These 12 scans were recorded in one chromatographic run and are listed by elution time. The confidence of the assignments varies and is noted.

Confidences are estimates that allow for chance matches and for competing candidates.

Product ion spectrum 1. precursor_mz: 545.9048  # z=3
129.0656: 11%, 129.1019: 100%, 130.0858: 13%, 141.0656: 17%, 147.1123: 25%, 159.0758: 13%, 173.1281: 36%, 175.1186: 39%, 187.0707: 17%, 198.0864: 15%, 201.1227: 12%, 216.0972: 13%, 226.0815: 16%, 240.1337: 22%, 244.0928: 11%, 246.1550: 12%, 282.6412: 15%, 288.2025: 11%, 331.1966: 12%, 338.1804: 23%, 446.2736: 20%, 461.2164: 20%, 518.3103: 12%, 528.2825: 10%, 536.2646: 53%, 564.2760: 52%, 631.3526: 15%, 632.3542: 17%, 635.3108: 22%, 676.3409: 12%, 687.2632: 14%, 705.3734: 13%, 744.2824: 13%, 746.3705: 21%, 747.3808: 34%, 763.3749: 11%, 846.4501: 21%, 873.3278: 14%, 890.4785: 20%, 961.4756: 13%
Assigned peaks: 175.1186 y1+; 338.1804 y2+; 564.2760 y4+; 282.6412 y4++; 635.3108 y5+; 763.3749 y6+; 687.2632 b6+; 744.2824 b7+; 873.3278 b8+
Candidate peptides:
  N[Deamidated]GRDQDGEQAPEYR	90%
  NGRDQ[Deamidated]DGEQAPEYR	5%
The peaks do not settle the modification site.
Chemical formula: C65H98N22O28; Calculated mass: 1634.6921 Da; Error: +0.3 ppm; Taxon: Macaca mulatta; Residues the ladder does not order: N1-D6, P11-E12

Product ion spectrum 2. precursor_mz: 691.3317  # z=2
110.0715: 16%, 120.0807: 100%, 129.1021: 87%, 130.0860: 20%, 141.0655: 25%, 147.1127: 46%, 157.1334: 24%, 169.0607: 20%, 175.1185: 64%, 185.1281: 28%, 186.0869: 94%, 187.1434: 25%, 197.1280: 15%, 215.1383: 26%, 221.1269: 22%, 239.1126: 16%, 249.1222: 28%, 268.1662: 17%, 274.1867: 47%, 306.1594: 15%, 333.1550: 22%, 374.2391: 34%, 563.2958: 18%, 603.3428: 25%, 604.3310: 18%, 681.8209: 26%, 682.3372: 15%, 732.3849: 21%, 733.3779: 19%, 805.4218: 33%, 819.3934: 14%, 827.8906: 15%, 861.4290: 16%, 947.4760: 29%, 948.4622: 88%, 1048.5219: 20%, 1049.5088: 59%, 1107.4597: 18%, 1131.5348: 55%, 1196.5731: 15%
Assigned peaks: 147.1127 y1+; 374.2391 y4+; 603.3428 y6+; 732.3849 y7+; 861.4290 y8+; 948.4622 y9+; 1049.5088 y10+; 1196.5731 y11+; 186.0869 b2+; 333.1550 b3+; 129.1021 y1-H2O+; 130.0860 y1-NH3+; 169.0607 b2-NH3+; 221.1269 int FT-CO; 249.1222 int FT; 120.0807 immonium F
Candidate peptides:
  ANFTSQ[Deamidated]ETQGAVK	75%
  ANFTSQETQ[Deamidated]GAVK	20%
The peaks do not settle the modification site.

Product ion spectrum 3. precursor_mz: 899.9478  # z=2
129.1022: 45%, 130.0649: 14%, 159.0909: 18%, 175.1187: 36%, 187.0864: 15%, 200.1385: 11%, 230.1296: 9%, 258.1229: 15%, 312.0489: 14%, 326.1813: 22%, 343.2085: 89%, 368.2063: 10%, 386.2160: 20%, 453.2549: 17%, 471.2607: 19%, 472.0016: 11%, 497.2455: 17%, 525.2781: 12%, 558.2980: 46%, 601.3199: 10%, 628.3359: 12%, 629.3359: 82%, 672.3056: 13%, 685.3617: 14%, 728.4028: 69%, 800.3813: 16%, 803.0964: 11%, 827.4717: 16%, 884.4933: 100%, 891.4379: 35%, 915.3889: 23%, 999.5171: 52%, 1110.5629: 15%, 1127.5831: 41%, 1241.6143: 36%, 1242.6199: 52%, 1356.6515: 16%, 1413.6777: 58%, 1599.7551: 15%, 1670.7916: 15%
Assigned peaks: 175.1187 y1+; 343.2085 y3+; 471.2607 y4+; 558.2980 y5+; 629.3359 y6+; 728.4028 y7+; 827.4717 y8+; 884.4933 y9+; 999.5171 y10+; 1127.5831 y11+; 1242.6199 y12+; 1356.6515 y13+; 1413.6777 y14+; 1599.7551 y15+; 1670.7916 y16+; 200.1385 b2+; 386.2160 b3+; 672.3056 b6+; 800.3813 b7+; 915.3889 b8+; 1241.6143 b12+; 326.1813 y3-NH3+; 453.2549 y4-H2O+; 1110.5629 y11-NH3+; 368.2063 b3-H2O+; 891.4379 precursor-NH3++; 230.1296 int AW-CO; 258.1229 int AW; 159.0909 immonium W
Candidate peptides:
  KAWGNN[Deamidated]QDGVVASQPAR	65%
  KAWGN[Deamidated]NQDGVVASQPAR	35%
The peaks do not settle the modification site.

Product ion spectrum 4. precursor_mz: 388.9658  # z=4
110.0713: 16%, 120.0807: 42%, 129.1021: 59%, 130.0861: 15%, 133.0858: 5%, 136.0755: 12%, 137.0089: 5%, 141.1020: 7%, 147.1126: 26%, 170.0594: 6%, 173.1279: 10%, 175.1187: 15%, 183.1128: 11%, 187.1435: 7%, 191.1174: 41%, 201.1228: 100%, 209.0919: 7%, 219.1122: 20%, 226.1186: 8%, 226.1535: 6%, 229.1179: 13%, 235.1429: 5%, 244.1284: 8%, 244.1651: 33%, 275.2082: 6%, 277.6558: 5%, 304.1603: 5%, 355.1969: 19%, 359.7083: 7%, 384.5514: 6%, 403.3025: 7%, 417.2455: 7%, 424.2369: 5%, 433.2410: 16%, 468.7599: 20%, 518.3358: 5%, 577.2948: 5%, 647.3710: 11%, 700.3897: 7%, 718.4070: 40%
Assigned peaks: 147.1126 y1+; 244.1651 y2+; 700.3897 y6+; 244.1284 b2+; 129.1021 y1-H2O+; 130.0861 y1-NH3+; 226.1535 y2-H2O+; 355.1969 y3-H2O+; 226.1186 b2-H2O+; 110.0713 immonium H
Candidate peptides:
  DKTLEHKEVVEPK with an M+1 precursor	90%
Chemical formula: C68H114N18O23; Calculated mass: 1550.8304 Da; Residues the ladder does not order: D1-K2, T3-K7, E8-E11

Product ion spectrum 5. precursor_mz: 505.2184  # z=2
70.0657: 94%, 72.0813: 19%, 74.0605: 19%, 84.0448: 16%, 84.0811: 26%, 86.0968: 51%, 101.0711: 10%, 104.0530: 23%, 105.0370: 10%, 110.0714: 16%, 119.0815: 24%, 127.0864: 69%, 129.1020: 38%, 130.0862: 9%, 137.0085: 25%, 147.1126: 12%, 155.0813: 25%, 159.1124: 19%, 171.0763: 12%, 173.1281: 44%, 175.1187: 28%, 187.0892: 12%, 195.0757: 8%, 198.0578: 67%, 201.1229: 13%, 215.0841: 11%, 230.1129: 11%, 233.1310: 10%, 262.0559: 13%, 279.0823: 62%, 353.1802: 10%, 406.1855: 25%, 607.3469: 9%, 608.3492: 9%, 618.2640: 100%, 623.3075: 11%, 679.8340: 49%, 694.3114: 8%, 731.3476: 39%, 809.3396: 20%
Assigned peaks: 175.1187 y1+; 406.1855 y3+; 618.2640 y5+; 731.3476 y6+; 279.0823 b2+; 215.0841 b2-CH4SO+; 70.0657 immonium P; 84.0448 immonium Q-NH3; 86.0968 immonium L/I; 101.0711 immonium Q; 104.0530 immonium M
Candidate peptides:
  MM[Oxidation]IPDCQR	85%
  M[Oxidation]MIPDCQR	10%
The peaks do not settle the modification site.
Chemical formula: C39H68N12O13S3; Calculated mass: 1008.4191 Da; Error: +3.1 ppm; Residues the ladder does not order: M1-M2, P4-D5, C6-Q7

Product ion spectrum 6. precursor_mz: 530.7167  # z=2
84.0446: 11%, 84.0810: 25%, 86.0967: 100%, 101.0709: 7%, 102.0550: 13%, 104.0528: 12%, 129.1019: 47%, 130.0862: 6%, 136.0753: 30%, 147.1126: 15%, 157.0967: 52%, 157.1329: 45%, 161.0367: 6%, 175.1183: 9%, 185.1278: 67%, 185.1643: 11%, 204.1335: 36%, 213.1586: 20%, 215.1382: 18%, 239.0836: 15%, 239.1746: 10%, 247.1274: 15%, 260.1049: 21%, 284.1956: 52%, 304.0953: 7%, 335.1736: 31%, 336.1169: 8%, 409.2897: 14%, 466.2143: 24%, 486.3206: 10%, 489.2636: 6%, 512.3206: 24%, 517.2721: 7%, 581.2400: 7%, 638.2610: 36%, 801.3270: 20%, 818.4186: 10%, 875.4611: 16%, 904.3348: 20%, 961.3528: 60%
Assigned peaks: 147.1126 y1+; 204.1335 y2+; 335.1736 y3+; 466.2143 y4+; 581.2400 y5+; 638.2610 y6+; 801.3270 y7+; 904.3348 y8+; 961.3528 y9+; 157.0967 b2+; 260.1049 b3+; 130.0862 y1-NH3+; 129.1019 a2+; 161.0367 int GC; 304.0953 int GDM; 336.1169 int YGD; 84.0810 immonium K-NH3; 104.0528 immonium M; 136.0753 immonium Y
Candidate peptides:
  VGCYGDMMGK	99%
Chemical formula: C43H69N11O14S3; Calculated mass: 1059.4188 Da; Error: +0.1 ppm; Residues the ladder does not order: none

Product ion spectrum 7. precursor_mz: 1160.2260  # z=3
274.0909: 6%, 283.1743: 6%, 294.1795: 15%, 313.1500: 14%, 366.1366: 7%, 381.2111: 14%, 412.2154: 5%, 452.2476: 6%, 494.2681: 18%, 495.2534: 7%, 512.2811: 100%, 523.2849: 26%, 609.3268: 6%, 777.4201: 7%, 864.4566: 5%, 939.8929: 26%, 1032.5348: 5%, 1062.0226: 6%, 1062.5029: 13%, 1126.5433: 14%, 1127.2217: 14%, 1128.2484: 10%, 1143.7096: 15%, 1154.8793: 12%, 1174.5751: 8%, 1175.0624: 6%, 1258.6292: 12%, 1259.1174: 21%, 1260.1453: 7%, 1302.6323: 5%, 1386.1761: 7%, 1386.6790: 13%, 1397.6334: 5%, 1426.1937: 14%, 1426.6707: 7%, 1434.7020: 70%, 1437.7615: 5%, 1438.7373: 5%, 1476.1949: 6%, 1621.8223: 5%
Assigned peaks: 294.1795 y2+; 381.2111 y3+; 452.2476 y4+; 523.2849 y5+; 1126.5433 y10+; 1397.6334 y13+; 1062.0226 y19++; 1174.5751 y21++; 1258.6292 y23++; 1386.1761 y26++; 1434.7020 y27++; 1426.1937 y27-NH3++; 283.1743 b3-H2O+; 412.2154 b4-NH3+; 512.2811 b5-H3PO4+; 609.3268 b6-H3PO4+; 777.4201 b8-H3PO4+; 864.4566 b9-H3PO4+; 1032.5348 b11-H3PO4+; 1127.2217 precursor-H3PO4+++; 1386.6790 y26++ M+1
Candidate peptides:
  AKTQT[Phospho]PPASPAPQPTEERLPSSPVYEDAASFK with an M+1 precursor	55%
  AKT[Phospho]QTPPASPAPQPTEERLPSSPVYEDAASFK with an M+1 precursor	30%
The peaks do not settle the modification site.
Taxon: Macaca mulatta

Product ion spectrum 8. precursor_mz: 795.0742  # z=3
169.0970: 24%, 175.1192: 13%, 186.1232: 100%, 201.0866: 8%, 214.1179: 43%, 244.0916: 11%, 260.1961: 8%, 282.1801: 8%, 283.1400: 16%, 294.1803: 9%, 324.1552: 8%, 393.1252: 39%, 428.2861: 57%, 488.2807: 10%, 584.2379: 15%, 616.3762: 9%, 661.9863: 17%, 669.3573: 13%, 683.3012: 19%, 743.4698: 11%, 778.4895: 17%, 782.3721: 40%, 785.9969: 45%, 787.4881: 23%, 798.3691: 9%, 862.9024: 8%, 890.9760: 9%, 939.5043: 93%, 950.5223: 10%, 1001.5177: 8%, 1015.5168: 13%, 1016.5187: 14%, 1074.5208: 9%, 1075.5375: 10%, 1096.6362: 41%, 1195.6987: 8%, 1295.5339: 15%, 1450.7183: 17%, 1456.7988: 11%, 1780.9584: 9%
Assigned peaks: 260.1961 y2+; 428.2861 y4+; 1096.6362 y10+; 1195.6987 y11+; 1780.9584 y16+; 890.9760 y16++; 214.1179 b2+; 1075.5375 y19-NH3++; 186.1232 a2+; 282.1801 int PAL; 669.3573 int PTKDQV
Candidate peptides:
  NVC[Carbamidomethyl]LP[Oxidation]PEMEVVPTKDQVPALK with an M+3 precursor	60%
  NVC[Carbamidomethyl]LPPEM[Oxidation]EVVPTKDQVPALK with an M+3 precursor	10%
The peaks do not settle the modification site.

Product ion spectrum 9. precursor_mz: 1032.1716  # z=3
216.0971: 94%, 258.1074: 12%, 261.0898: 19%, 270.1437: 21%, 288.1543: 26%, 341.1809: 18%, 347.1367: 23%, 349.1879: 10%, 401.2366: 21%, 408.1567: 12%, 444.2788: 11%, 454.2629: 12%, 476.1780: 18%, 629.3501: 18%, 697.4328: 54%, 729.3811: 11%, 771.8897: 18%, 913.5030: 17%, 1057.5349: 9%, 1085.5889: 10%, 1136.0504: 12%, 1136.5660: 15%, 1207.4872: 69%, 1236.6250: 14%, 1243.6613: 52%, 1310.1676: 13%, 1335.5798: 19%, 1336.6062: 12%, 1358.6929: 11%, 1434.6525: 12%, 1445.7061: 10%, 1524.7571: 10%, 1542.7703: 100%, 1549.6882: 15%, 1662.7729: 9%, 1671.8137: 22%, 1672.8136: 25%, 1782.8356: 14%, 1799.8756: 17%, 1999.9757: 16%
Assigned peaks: 444.2788 y4+; 697.4328 y6+; 913.5030 y8+; 1085.5889 y10+; 1243.6613 y12+; 1358.6929 y13+; 1445.7061 y14+; 1542.7703 y15+; 771.8897 y15++; 1671.8137 y16+; 1799.8756 y17+; 1999.9757 y19+; 216.0971 b2+; 347.1367 b3+; 476.1780 b4+; 1524.7571 y15-H2O+; 1782.8356 y17-NH3+; 258.1074 int QE; 261.0898 int ME; 270.1437 int SIS-H2O; 288.1543 int SIS; 408.1567 int MEF; 1672.8136 y16+ M+1
Candidate peptides:
  SQMEFSISALSIQEPSN[Deamidated]GTTASEPRPLSK with an M+1 precursor	90%
Chemical formula: C131H213N35O49S; Calculated mass: 3092.4972 Da; Residues the ladder does not order: S1-Q2, F5-L10, S11-I12, G18-T19, T20-A21, S22-E23, P24-R25, P26-K29

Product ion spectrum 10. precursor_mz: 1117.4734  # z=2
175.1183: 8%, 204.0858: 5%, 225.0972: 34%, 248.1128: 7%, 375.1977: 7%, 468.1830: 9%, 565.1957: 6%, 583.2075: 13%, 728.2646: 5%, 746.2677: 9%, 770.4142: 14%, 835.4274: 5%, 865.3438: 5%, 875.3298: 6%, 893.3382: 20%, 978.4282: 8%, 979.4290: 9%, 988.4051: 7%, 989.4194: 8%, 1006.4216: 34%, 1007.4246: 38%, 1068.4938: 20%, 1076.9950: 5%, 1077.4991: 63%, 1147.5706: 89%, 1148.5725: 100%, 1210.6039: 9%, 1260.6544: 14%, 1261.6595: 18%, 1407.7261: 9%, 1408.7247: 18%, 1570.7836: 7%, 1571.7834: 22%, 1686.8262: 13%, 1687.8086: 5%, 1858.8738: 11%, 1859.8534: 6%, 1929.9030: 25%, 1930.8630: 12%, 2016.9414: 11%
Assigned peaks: 175.1183 y1+; 375.1977 y3+; 835.4274 y7+; 225.0972 b2+; 468.1830 b5+; 583.2075 b6+; 746.2677 b7+; 893.3382 b8+; 1006.4216 b9+; 565.1957 b6-H2O+; 728.2646 b7-H2O+; 875.3298 b8-H2O+; 988.4051 b9-H2O+; 865.3438 a8+; 978.4282 a9+; 979.4290 a9+ M+1; 1007.4246 b9+ M+1
Candidate peptides:
  HSAGDDYFIPS[Phospho]QAFLEAER with an M+1 precursor	90%
Chemical formula: C96H138N25O35P; Calculated mass: 2231.9525 Da; Residues the ladder does not order: H1-S2, A3-D5, P10-Q12, A13-E16, A17-E18

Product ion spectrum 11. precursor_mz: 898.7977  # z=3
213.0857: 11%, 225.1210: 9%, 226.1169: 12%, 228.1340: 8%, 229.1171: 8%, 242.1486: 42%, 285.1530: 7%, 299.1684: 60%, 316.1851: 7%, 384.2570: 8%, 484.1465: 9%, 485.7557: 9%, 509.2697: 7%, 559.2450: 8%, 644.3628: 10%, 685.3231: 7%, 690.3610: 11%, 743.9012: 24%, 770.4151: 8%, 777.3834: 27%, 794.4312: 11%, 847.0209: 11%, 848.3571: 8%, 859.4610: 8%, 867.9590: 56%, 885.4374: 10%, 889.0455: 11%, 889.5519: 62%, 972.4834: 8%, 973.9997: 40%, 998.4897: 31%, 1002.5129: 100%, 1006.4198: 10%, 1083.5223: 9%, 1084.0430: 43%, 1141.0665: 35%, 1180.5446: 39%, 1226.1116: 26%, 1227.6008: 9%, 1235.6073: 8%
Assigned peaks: 644.3628 y6+; 743.9012 y14++; 794.4312 y15++; 867.9590 y16++; 973.9997 y18++; 1002.5129 y19++; 1084.0430 y20++; 1141.0665 y21++; 1226.1116 y23++; 242.1486 b2+; 299.1684 b3+; 859.4610 y16-NH3++; 225.1210 b2-NH3+; 509.2697 b5-NH3+; 213.0857 int PD; 228.1340 int IN; 285.1530 int GIN
Candidate peptides:
  LQGINYGPDFTPSFANLGRPALSTR with an M+2 precursor	90%
Chemical formula: C121H186N34O36; Calculated mass: 2691.3769 Da; Residues the ladder does not order: L1-Q2, P8-D9, P12-R19, P20-R25

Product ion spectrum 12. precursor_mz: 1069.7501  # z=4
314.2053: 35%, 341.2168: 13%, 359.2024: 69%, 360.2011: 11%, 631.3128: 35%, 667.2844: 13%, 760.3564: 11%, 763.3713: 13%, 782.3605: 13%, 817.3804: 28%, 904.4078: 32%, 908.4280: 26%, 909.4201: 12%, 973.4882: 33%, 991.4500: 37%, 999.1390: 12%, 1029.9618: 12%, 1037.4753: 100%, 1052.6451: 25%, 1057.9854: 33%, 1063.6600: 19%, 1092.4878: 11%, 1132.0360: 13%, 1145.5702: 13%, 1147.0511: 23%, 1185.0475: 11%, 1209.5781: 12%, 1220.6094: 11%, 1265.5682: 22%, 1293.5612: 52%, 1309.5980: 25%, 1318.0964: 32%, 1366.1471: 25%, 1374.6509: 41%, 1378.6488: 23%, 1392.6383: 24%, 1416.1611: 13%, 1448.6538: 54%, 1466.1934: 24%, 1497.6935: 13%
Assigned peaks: 359.2024 y3+; 631.3128 y6+; 760.3564 y7+; 817.3804 y8+; 904.4078 y9+; 991.4500 y10+; 1092.4878 y11+; 1293.5612 y13+; 1392.6383 y14+; 667.2844 b5+; 908.4280 b7+; 1037.4753 b8+; 1265.5682 b10+; 1378.6488 b11+; 1448.6538 b12-NH3+
Candidate peptides:
  RMYTDIQEPMLSAAQEQFGGNPFASLVSNTSSGEGSQPSR with an M+1 precursor	80%
  RMYTDIQEPMLSAAQEQFGGN[Deamidated]PFASLVSNTSSGEGSQPSR	5%
A deamidated peptide is hard to tell from a heavier isotope of the unmodified one.
Taxon: Macaca mulatta

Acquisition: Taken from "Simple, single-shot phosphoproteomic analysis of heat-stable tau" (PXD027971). Organisms in this study: Macaca mulatta and Rattus norvegicus. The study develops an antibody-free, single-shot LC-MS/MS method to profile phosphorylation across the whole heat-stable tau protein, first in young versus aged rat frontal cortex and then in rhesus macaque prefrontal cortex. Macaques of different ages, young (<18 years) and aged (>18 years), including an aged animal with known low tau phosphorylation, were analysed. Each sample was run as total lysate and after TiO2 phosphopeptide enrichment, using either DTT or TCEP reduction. Protein cleavage by trypsin. The mass spectrometer was Q Exactive.